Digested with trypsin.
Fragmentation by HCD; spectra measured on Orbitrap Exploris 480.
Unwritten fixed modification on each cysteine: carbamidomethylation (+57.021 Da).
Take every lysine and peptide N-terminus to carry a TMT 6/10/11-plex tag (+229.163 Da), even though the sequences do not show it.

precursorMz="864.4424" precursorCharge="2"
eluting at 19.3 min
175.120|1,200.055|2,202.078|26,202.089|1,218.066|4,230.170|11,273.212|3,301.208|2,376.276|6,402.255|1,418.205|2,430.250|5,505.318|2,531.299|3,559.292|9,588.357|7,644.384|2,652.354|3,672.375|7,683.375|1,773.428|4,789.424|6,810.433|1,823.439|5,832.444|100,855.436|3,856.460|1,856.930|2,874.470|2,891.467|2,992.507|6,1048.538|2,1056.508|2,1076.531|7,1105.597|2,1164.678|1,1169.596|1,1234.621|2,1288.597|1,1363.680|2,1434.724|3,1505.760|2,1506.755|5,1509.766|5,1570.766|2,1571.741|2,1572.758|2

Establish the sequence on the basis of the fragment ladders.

The precursor at m/z 864.4424, charge 2+, has a neutral mass of 1726.870 Da.

y ions: C-terminus first, starting mass water plus a proton (19.018):
y1 376.276: +357.258 = K(+229.16)
y2 505.318: +129.042 = E
y3 652.354: +147.036 = M(+15.99)
y ion 1056.508: +404.154 = residues left unassigned
y ion 1169.596: +113.088 = L/I
From the last y ion to the whole peptide (MH+): 558.28 = residues left unassigned

b series read N-terminus first; origin at a proton (1.007):
b1 301.208: +300.201 = A with the terminal +229.16
b2 430.250: +129.042 = E
b3 559.292: +129.042 = E
b4 672.375: +113.083 = L/I
b5 773.428: +101.053 = T
b6 874.470: +101.042 = T
b8 1076.531: +202.061 = possibly A + M, or D + S (order not shown)
The last b ion falls 633.34 short of MH+ minus water, which corresponds to residues left unassigned

These steps get as far as AEELTT<gap 202.061>M(ox)EK, leaving the gaps open. Leu and Ile weigh the same, so both are written L.

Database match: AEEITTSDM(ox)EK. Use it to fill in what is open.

202.061 = SD (calculated 202.059)
Its calculated mass is 1726.870 Da, and the precursor gives 1726.870.

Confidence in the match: 0.99
Peak labels:
- whole tag, 230.17
- a1, 273.21
- b1, 301.21
- y1, 376.28
- a2, 402.26
- b2, 430.25
- y2, 505.32
- a3, 531.30
- b3, 559.29
- y3-64, 588.36
- a4, 644.38
- y3, 652.35
- b4, 672.38
- b5, 773.43
- prec-64^2+, 832.44
- prec-18^2+, 855.44
- b6-18, 856.46
- b6, 874.47
- y6-64, 891.47
- y7-64, 992.51
- a8, 1048.54
- y7, 1056.51
- b8, 1076.53
- y8-64, 1105.60
- y8, 1169.60
- y10-64, 1363.68